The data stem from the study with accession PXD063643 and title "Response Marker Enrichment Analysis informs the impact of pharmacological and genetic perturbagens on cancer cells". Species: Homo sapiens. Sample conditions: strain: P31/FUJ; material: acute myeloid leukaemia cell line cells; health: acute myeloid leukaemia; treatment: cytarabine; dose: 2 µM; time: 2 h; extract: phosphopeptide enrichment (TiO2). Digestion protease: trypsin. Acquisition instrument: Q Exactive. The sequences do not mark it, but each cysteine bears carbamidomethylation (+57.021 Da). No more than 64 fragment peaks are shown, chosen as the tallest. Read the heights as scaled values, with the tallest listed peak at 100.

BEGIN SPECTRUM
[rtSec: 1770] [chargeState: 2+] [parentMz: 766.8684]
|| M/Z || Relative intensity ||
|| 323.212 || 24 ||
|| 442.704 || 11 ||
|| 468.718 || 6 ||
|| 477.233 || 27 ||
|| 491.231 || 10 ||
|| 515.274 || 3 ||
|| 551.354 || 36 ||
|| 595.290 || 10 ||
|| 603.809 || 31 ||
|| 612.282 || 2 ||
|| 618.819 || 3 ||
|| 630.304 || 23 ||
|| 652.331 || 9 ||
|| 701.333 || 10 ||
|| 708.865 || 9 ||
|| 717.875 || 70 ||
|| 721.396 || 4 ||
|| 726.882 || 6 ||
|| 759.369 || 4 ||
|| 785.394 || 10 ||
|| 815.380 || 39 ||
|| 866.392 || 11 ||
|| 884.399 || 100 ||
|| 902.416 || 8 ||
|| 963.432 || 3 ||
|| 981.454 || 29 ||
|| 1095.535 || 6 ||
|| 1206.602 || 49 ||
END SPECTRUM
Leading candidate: RVGMADANS[Phospho]PPKPL (very high, 99%)
Molecular formula: C62H106N19O22PS
Error: +0.3 ppm
Share of listed intensity explained: 76%
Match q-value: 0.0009
Organism: Homo sapiens
Neutral mass: 1531.722 Da
Order not fixed by the main ion series: R1-A5, P10-L14
Ions assigned:
884.40,b9-H3PO4
717.88,precursor-H3PO4 2+
1206.60,b12-H3PO4
815.38,b8
551.35,y5
603.81,b12-H3PO4 2+
981.45,b10-H3PO4
630.30,b6
442.70,b9-H3PO4 2+
491.23,b10-H3PO4 2+
701.33,b7
652.33,b13-H3PO4 2+
515.27,b5